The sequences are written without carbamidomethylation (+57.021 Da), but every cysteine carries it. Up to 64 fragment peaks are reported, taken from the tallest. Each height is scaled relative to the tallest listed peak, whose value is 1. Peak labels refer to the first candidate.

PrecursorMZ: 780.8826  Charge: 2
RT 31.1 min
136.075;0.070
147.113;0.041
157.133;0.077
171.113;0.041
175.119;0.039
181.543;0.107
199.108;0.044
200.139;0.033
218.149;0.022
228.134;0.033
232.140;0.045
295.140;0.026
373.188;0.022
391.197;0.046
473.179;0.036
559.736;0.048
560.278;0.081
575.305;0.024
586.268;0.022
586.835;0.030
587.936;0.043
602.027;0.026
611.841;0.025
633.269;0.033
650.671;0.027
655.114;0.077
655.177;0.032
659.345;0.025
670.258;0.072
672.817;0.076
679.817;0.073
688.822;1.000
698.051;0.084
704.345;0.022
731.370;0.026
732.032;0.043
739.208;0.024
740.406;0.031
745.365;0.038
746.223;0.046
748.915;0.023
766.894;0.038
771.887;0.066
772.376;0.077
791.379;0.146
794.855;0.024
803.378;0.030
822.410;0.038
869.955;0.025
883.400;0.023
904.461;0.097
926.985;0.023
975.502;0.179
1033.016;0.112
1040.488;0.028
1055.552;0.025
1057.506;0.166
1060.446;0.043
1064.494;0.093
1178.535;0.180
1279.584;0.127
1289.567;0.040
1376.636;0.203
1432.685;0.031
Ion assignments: 147.113 -> y1 | 218.149 -> y2 | 575.305 -> y5 | 704.345 -> y6 | 791.379 -> y7 | 904.461 -> y8 | 1064.494 -> y9 | 1178.535 -> y10 | 1279.584 -> y11 | 1376.636 -> y12 | 688.822 -> y12^2+ | 745.365 -> y13^2+ | 200.139 -> y2-H2O | 679.817 -> y12-H2O^2+ | 157.133 -> a2 | 772.376 -> parent-NH3^2+ | 171.113 -> int VA | 199.108 -> int PT | 473.179 -> int PTNC | 586.268 -> int PTNCL
Potential peptides:
1. ALPTNCLSEEEVAK (confident, 99%)
Molecular formula: C65H109N17O25S; Monoisotopic mass: 1559.7501 Da; Explained intensity: 53%; Backbone bonds with an ion: 11 of 13; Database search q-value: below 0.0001; From protein: Ataxin-7-like protein 2 (ATXN7L2, Q5T6C5); Position in protein: 657-670; Taxon: Homo sapiens; Measured neutral mass: 1559.751 Da; Stretches of unproven order: E10-V12

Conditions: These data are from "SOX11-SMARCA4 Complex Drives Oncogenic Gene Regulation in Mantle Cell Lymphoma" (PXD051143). The specimen is from Homo sapiens. Digested with trypsin. Fragmentation was carried out by HCD, with Orbitrap Fusion Lumos as the instrument.